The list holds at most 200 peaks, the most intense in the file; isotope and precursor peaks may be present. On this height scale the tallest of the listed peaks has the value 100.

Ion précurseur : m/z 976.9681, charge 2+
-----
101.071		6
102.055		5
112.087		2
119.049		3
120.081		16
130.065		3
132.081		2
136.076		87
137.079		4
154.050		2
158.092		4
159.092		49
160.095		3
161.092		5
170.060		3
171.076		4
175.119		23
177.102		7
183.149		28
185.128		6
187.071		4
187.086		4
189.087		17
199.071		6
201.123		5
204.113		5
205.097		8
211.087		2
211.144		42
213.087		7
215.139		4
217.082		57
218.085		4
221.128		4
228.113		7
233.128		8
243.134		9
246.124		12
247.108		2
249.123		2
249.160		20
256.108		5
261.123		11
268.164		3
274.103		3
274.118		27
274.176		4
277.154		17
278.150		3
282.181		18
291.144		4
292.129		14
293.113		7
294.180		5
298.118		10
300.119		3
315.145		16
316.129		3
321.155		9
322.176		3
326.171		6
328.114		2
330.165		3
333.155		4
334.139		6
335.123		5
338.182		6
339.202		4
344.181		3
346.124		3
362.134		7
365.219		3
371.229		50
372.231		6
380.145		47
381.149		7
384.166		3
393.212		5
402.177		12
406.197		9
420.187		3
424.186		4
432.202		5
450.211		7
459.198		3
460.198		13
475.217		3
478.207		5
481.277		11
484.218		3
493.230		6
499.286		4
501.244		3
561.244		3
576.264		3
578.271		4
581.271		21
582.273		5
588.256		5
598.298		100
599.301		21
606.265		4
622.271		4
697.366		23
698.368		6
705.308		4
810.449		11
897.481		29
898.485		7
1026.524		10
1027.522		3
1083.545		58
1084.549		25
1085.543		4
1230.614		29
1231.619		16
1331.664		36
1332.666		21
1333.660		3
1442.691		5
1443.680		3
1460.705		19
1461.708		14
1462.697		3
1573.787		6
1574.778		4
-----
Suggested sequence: SEYLETFGESIVPYYR
Confidence in the match: secure
PTMs: none
Chemical formula: C91H129N19O29
Backbone bonds with an ion: 14 of 15
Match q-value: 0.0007
Measured neutral mass: 1951.922 Da
Order not shown by the fragments: S1-E2
Peak labels:
  102.055 imm E
  112.087 imm R-NH3
  120.081 imm F
  136.076 imm Y
  137.079 imm Y isotope
  158.092 y1-NH3+
  175.119 y1+
  177.102 internal FG-CO
  187.071 internal GE
  189.087 a2+
  199.071 b2-H2O+
  201.123 internal SI
  205.097 internal FG
  215.139 internal LE-CO
  217.082 b2+
  218.085 b2+ isotope
  221.128 internal TF-CO
  233.128 internal PY-CO
  243.134 internal LE
  249.123 internal TF
  249.160 internal YL-CO
  261.123 internal PY
  274.103 internal GES
  277.154 internal YL
  293.113 internal EY
  316.129 internal FGE-H2O
  321.155 y2-NH3+
  326.171 internal LET-H2O
  330.165 internal ESI
  334.139 internal FGE
  338.182 y2+
  344.181 internal LET
  362.134 b3-H2O+
  380.145 b3+
  381.149 b3+ isotope
  406.197 internal EYL
  424.186 internal PYY
  475.217 b4-H2O+
  484.218 y3-NH3+
  493.230 b4+
  501.244 y3+
  581.271 y4-NH3+
  582.273 y4-NH3+ isotope
  598.298 y4+
  599.301 y4+ isotope
  622.271 b5+
  697.366 y5+
  698.368 y5+ isotope
  705.308 b6-H2O+
  810.449 y6+
  897.481 y7+
  898.485 y7+ isotope
  1026.524 y8+
  1027.522 y8+ isotope
  1083.545 y9+
  1084.549 y9+ isotope
  1085.543 y9+ 2nd isotope
  1230.614 y10+
  1231.619 y10+ isotope
  1331.664 y11+
  1332.666 y11+ isotope
  1333.660 y11+ 2nd isotope
  1442.691 y12-H2O+
  1460.705 y12+
  1461.708 y12+ isotope
  1573.787 y13+
  1574.778 y13+ isotope

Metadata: organism=Synechococcus elongatus PCC 7942 = FACHB-805. Sample details: strain: PCC 7942; material: isolated thylakoid membranes; genotype: wild type; medium: BG11; treatment: growth light (40 µmol photons m-2 s-1); time: 14 days. Digest: trypsin. Analysis was carried out on Q Exactive.